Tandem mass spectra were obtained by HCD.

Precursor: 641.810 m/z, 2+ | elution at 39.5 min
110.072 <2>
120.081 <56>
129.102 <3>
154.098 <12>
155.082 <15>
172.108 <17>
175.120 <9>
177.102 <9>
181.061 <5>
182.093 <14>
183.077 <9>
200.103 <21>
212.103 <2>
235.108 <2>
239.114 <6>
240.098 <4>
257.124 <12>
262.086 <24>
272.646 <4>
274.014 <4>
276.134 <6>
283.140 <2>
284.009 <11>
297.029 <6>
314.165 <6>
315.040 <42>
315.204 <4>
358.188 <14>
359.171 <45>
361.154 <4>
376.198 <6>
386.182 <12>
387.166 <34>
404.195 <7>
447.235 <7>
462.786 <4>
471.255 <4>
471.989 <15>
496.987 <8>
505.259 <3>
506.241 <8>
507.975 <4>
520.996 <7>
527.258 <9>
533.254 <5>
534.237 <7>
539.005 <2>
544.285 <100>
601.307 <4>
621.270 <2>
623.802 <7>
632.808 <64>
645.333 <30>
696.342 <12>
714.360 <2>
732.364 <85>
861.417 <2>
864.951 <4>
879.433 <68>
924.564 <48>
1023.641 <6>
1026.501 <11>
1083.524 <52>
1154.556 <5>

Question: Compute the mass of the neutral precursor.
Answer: M = (m/z − 1.00728) × 2 = 1281.605 Da.

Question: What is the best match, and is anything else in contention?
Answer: QAGFFSTPGGASR [very likely]

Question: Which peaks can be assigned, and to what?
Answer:
  120.08 immonium F
  155.08 internal PG
  172.11 a2
  175.12 y1
  182.09 b2-H2O
  183.08 b2-NH3
  200.10 b2
  212.10 internal PGG
  235.11 internal FS
  239.11 b3-H2O
  240.10 b3-NH3
  257.12 b3
  272.65 y6²⁺
  276.13 internal AGF
  283.14 internal PGGA
  314.17 y7-H2O²⁺
  376.20 a4
  386.18 b4-H2O
  387.17 b4-NH3
  404.20 b4
  447.24 y5
  527.26 y6-NH3
  533.25 b5-H2O
  534.24 b5-NH3
  544.29 y6
  621.27 b6-NH3
  632.81 precursor-H2O²⁺
  645.33 y7
  714.36 y8-H2O
  732.36 y8
  861.42 y9-H2O
  879.43 y9
  1026.50 y10
  1083.52 y11
  1154.56 y12

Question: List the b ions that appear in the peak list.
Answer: b2, b3 and b4.

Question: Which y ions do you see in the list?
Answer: y1, y5, y6, y7, y8, y9, y10, y11 and y12.